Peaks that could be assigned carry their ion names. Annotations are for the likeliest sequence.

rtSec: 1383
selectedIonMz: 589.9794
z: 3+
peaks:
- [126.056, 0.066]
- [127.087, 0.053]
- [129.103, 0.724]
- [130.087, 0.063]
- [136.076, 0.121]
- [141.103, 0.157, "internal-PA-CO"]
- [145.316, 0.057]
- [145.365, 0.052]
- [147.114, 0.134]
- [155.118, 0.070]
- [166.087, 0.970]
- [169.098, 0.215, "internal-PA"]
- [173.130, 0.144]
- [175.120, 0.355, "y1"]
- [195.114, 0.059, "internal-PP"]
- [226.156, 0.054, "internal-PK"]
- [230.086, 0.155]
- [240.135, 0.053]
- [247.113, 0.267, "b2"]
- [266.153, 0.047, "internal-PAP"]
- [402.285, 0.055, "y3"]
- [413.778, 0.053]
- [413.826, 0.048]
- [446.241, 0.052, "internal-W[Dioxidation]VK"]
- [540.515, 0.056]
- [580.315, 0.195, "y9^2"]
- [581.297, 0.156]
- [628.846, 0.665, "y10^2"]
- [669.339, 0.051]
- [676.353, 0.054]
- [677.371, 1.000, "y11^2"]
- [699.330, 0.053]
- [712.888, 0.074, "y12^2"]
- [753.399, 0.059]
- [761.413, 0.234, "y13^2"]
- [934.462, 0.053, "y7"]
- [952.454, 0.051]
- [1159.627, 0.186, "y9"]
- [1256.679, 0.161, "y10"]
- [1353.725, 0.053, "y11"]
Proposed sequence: VM[Oxidation]PAPPPKENAW[Dioxidation]VKR [0.85]
Mods: oxidation on M2 and dioxidation on W12; Monoisotopic mass: 1766.9138 Da; Precursor error: +1.5 ppm; Explained intensity: 54%; Bond coverage: 8 of 14; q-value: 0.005; Protein's organism: Homo sapiens; Residues the ladder does not order: V1-M2, P7-K8, E9-W12, V13-K14

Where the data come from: Sample organism: Homo sapiens. Sample conditions: strain: HEK293T; material: cell lysate immunoprecipitate; genotype: transient overexpression of 3xFLAG-RAB11A; treatment: pull-down bait: FLAG-RAB11A; extract: anti-FLAG M2 immunoprecipitate, SDS-PAGE in-gel trypsin digest. The peptides result from digestion with trypsin. Instrument: Q Exactive HF (fragmentation by HCD).